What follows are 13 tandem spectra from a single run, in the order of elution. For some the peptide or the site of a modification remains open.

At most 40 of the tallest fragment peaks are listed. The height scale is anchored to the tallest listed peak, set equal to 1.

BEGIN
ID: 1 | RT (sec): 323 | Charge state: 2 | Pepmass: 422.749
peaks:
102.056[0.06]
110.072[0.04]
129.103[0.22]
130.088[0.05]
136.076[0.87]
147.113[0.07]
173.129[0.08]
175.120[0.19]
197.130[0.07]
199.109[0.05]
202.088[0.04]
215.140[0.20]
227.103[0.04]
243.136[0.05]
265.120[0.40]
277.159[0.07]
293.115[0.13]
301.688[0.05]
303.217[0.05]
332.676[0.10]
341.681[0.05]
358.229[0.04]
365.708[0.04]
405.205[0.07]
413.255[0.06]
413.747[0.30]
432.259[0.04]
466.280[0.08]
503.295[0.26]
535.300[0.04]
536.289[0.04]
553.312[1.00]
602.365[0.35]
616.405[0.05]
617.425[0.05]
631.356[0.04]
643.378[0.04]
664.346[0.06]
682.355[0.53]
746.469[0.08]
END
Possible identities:
  ELVAREK - strong, 90%
Calculated monoisotopic mass: 843.4814 Da
Explained intensity: 28%
From protein: 4-hydroxy-tetrahydrodipicolinate reductase (dapB, A0A8S0Y3X2)
Fragment ions: 102.056 a1+; 129.103 y1-H2O+; 130.088 y1-NH3+; 147.113 y1+; 215.140 a2+; 243.136 b2+; 301.688 y5++; 358.229 y6++; 413.747 parent-H2O++; 432.259 y3+; 503.295 y4+; 602.365 y5+

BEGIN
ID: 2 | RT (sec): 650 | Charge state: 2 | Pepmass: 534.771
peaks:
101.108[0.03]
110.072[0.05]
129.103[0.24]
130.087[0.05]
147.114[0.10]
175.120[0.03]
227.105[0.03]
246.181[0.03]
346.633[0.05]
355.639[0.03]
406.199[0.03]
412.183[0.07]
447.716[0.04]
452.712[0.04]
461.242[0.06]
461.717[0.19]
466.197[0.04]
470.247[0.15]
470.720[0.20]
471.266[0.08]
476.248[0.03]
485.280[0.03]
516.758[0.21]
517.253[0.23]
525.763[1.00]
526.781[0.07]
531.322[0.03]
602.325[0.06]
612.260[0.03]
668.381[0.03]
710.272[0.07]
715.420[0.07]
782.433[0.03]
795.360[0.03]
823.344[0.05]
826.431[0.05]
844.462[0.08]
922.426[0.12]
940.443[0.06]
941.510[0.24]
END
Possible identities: no confident match

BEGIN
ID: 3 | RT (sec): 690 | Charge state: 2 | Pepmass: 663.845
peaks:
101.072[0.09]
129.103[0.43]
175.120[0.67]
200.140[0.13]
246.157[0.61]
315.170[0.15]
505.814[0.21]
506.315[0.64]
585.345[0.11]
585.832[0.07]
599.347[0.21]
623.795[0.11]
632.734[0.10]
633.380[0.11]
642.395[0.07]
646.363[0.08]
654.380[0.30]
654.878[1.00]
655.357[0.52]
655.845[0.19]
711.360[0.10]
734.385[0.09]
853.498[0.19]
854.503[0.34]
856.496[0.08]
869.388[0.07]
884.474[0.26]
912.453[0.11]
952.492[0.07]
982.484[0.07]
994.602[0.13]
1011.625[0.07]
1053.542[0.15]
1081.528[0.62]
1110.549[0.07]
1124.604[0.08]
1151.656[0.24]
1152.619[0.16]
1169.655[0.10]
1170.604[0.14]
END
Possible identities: unassigned

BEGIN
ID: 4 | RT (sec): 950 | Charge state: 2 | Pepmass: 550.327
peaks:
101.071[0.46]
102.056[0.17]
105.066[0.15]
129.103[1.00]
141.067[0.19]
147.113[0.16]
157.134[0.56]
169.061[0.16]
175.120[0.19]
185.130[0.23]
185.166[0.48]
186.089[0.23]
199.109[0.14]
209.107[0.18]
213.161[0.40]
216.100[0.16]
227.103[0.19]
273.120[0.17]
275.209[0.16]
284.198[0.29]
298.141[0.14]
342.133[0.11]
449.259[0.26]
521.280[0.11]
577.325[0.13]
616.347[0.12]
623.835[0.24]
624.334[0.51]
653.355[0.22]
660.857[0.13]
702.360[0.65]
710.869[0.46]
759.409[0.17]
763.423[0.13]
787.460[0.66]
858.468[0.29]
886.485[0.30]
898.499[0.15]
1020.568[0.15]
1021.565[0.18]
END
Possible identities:
  AIQPLTTVEK - moderate, 75%
  something unlisted - very weak, 25%
Fragment ions: 101.071 Imm-Q; 102.056 Imm-E; 129.103 y1-H2O+; 147.113 y1+; 157.134 a2+; 185.130 b2+; 449.259 y8-H2O++; 577.325 y5+; 787.460 y7+; 898.499 y8-NH3+

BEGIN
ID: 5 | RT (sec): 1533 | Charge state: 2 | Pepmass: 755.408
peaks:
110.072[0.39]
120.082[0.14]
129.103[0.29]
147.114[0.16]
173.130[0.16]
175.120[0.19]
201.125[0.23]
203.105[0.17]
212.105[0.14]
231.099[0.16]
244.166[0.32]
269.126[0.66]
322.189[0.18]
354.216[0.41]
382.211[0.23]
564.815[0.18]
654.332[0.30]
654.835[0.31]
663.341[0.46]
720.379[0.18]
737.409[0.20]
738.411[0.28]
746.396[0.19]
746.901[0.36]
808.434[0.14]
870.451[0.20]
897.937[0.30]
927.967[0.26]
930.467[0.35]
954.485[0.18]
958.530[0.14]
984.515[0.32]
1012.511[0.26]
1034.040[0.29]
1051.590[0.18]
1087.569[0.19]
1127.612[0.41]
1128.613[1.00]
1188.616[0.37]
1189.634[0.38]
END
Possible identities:
  IAHTEEELEGILR - strong, 85%
  something unlisted - very weak, 15%
Calculated monoisotopic mass: 1508.7835 Da
Explained intensity: 24%
From protein: Lactose synthase/undecaprenyldiphospho-muramoylpentapeptide beta-N-acetylglucosaminyltransferase (DEACI_0080, A0A8S0W1K8)
Fragment ions: 110.072 Imm-H; 175.120 y1+; 322.189 b3+; 654.332 y11-H2O++; 654.835 y11-H2O++ 13C; 663.341 y11++; 746.396 parent-H2O++; 958.530 y8+; 1087.569 y9+; 1188.616 y10+

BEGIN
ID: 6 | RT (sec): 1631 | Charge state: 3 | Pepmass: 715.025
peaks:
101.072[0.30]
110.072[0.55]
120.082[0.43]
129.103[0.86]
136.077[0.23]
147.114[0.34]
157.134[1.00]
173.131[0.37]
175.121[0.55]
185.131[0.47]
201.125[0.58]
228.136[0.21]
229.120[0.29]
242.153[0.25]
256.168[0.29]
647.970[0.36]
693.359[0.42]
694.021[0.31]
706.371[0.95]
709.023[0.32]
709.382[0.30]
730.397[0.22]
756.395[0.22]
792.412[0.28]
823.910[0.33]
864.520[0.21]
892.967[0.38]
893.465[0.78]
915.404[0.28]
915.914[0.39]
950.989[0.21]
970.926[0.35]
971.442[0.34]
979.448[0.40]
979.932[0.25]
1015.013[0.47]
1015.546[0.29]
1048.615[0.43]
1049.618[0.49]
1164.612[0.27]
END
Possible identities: unidentified

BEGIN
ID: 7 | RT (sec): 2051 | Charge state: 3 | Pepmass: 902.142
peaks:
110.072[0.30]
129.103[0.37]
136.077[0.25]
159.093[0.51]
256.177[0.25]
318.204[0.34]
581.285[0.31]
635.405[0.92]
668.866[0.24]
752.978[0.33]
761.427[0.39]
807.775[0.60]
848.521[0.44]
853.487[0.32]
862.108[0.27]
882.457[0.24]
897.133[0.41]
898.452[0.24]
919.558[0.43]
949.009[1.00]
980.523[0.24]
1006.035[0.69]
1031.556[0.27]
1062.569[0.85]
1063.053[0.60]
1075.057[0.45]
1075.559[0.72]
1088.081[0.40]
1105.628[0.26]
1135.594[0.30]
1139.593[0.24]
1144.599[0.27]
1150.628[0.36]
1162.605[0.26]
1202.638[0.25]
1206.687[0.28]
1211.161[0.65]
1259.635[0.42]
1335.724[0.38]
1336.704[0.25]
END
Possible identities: unidentified

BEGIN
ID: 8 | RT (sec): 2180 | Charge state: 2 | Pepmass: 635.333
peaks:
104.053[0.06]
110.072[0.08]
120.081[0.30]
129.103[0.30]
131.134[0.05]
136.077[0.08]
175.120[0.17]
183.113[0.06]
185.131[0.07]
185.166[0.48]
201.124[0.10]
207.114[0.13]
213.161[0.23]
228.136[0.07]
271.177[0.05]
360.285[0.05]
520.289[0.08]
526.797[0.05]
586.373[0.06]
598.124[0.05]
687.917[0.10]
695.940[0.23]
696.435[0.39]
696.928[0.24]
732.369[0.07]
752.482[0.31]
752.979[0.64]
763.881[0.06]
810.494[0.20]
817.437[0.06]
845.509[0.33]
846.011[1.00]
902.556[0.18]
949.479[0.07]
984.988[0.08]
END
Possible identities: unassigned

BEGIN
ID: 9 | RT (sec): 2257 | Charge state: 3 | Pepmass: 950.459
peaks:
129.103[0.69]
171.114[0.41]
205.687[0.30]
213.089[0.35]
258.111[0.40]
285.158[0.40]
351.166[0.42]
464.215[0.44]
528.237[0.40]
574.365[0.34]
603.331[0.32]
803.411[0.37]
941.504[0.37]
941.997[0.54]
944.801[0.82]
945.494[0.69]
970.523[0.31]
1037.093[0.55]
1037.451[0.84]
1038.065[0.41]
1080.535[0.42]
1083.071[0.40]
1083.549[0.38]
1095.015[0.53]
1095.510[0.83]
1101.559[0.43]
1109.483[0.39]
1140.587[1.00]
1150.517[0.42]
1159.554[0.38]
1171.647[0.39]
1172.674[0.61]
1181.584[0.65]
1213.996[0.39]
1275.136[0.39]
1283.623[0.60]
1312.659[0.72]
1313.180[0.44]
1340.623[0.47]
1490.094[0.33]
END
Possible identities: unidentified

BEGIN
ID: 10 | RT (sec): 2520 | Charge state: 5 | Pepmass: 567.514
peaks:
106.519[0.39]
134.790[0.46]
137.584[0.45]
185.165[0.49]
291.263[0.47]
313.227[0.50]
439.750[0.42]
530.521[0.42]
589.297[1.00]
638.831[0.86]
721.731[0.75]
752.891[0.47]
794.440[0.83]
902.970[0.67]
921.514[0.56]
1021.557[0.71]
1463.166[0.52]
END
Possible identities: no reliable match

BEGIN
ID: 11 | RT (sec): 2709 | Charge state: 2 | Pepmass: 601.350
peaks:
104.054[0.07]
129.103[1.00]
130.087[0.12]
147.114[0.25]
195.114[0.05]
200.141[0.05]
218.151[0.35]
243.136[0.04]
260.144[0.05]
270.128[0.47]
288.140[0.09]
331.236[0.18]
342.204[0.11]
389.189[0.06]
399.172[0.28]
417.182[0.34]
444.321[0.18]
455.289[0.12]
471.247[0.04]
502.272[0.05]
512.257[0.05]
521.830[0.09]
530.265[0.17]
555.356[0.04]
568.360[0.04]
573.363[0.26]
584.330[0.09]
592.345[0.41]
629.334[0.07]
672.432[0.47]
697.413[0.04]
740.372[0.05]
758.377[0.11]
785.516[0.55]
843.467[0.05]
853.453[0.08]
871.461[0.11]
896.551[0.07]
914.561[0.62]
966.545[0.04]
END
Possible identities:
  EMVK[+42.0106]VLEALK - weak, 40%
  [+42.0106]-EMVKVLEALK - very weak, 20%
  EMVK[+42.0106]VELALK - very weak, 15%
  something unlisted - very weak, 25%
Fragment ions for the leading candidate: 104.054 Imm-M; 129.103 y1-H2O+; 130.087 y1-NH3+; 147.114 y1+; 331.236 y3+; 342.204 int VLE; 502.272 a4+; 512.257 b4-H2O+; 530.265 b4+; 555.356 y5-H2O+; 573.363 y5+; 592.345 parent-H2O++; 629.334 b5+; 672.432 y6+; 843.467 a7+; 853.453 b7-H2O+; 871.461 b7+

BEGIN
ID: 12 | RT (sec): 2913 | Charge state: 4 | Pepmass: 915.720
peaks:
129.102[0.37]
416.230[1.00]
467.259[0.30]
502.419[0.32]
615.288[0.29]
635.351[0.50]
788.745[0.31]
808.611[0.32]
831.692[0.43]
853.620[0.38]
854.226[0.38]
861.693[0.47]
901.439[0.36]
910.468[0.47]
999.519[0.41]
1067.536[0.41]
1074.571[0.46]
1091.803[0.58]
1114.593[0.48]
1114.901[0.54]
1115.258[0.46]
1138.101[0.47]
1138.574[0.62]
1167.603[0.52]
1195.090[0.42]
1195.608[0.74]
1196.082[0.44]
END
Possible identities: no reliable match

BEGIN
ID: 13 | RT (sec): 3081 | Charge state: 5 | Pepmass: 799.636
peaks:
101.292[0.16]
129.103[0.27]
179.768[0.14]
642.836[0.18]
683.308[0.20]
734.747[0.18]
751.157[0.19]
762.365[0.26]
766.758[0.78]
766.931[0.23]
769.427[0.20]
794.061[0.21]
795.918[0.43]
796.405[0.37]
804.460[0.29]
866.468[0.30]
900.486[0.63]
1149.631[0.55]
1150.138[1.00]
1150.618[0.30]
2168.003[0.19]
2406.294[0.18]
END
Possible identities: unknown

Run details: The specimen is from Acididesulfobacillus acetoxydans. Sample details: strain: DSM 29876; material: cells; medium: anoxic basal medium with glycerol and yeast extract; time: mid-exponential phase; treatment: nitrate as electron acceptor (20 mM nitrate). The enzyme used for digestion was trypsin. Tandem mass spectra were obtained on Orbitrap Exploris 480 by means of HCD fragmentation.